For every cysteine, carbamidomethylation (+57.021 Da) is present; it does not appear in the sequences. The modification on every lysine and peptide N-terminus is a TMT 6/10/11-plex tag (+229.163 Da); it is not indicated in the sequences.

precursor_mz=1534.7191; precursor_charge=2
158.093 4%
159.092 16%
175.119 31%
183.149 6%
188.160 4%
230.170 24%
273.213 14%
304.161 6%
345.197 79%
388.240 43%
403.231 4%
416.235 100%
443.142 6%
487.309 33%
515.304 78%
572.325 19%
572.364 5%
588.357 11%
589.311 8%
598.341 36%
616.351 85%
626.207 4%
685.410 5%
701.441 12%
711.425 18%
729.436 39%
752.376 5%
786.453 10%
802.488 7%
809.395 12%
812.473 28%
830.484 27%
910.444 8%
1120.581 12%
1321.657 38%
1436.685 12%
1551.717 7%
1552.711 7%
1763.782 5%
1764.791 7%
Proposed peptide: DAVTLTWCEPDDDGGSPITGYWVER
Est. probability: 99%
Modified residues: only the fixed ones; Elemental formula: C132[13C]4H199N32[15N]O46S; Theoretical neutral mass: 3067.4072 Da; Precursor mass error: +5.4 ppm; Bond coverage: 18 of 24; Organism: Mus musculus; Neutral mass: 3067.424 Da
Peak labels:
158.093 4% (y1-NH3)
159.092 16% (immonium W)
175.119 31% (y1)
183.149 6% (unknown)
188.160 4% (unknown)
230.170 24% (whole tag)
273.213 14% (unknown)
304.161 6% (y2)
345.197 79% (b1)
388.240 43% (a2)
403.231 4% (y3)
416.235 100% (b2)
443.142 6% (PDDD internal)
487.309 33% (a3)
515.304 78% (b3)
572.325 19% (unknown)
572.364 5% (unknown)
588.357 11% (a4)
589.311 8% (y4)
598.341 36% (b4-H2O)
616.351 85% (b4)
626.207 4% (unknown)
685.410 5% (unknown)
701.441 12% (a5)
711.425 18% (b5-H2O)
729.436 39% (b5)
752.376 5% (y5)
786.453 10% (unknown)
802.488 7% (a6)
809.395 12% (y6)
812.473 28% (b6-H2O)
830.484 27% (b6)
910.444 8% (y7)
1120.581 12% (y9)
1321.657 38% (y12)
1436.685 12% (y13)
1551.717 7% (y14)
1552.711 7% (y14 isotope)
1763.782 5% (y16)
1764.791 7% (y16 isotope)

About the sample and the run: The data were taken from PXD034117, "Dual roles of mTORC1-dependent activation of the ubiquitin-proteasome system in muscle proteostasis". Species sampled: Mus musculus. Sample details: material: skeletal muscle. Enzyme: trypsin. Run on Q Exactive HF.